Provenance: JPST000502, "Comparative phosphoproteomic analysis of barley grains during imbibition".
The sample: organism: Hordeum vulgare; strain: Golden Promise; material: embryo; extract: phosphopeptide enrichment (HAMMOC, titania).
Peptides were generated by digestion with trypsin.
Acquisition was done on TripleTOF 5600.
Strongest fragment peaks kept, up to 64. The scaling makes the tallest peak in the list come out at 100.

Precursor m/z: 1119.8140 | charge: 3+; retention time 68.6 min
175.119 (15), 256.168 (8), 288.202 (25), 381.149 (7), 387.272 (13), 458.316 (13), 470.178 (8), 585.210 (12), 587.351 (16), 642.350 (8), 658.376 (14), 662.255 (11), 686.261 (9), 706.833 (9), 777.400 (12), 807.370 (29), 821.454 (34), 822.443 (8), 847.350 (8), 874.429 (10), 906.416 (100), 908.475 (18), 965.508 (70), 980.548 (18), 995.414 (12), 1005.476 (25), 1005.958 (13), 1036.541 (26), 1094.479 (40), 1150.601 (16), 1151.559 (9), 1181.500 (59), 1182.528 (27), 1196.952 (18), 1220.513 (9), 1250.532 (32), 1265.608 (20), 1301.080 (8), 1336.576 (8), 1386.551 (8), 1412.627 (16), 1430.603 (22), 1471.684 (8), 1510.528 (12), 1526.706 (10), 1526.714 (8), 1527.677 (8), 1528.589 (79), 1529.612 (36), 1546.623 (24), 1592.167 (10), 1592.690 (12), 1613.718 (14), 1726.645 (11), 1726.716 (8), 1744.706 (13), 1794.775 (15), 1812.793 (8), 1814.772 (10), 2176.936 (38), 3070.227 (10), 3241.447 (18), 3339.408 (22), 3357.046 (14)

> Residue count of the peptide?
It contains 32 residues.

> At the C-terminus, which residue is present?
R, arginine.

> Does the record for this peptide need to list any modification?
Yes, record cyclisation to pyroglutamate on the N-terminus, phosphorylation on S13 and oxidation on M20.

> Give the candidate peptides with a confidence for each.
[Gln->pyro-Glu]-QGTEADTATHVSS[Phospho]PTPTSNM[Oxidation]DNAGSYAEAVLR [95%]

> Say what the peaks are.
175.119 (y1), 288.202 (y2), 387.272 (y3), 458.316 (y4), 585.210 (b6), 587.351 (y5), 658.376 (y6), 686.261 (b7), 706.833 (y13^2), 807.370 (y15^2), 821.454 (y7), 906.416 (y17^2), 908.475 (y8), 965.508 (y9), 995.414 (b10), 1005.476 (y19^2), 1036.541 (y10), 1094.479 (b11), 1150.601 (y11), 1181.500 (b12), 1196.952 (b23^2), 1250.532 (y23^2), 1265.608 (y12), 1301.080 (y24^2), 1336.576 (y25^2), 1412.627 (y13), 1526.706 (y14), 1528.589 (b15-18), 1546.623 (b15), 1592.167 (b31^2), 1613.718 (y15), 1726.716 (b17-18), 1744.706 (b17), 1794.775 (y17-17), 2176.936 (y20), 3070.227 (b30)

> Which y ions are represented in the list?
y1, y2, y3, y4, y5, y6, y7, y8, y9, y10, y11, y12, y13, y14, y15, y17, y19, y20, y23, y24 and y25.

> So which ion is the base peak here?
m/z 906.416 is identified as y17^2, representing the last 17 residues (PTSNMDNAGSYAEAVLR), charge 2+.

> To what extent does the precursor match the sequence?
That is an error of +1.8 ppm, since the calculated m/z is 1119.8120.

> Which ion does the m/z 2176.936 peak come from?
What appears at m/z 2176.936 is y20, namely the last 20 residues (SPTPTSNMDNAGSYAEAVLR), charge 1+.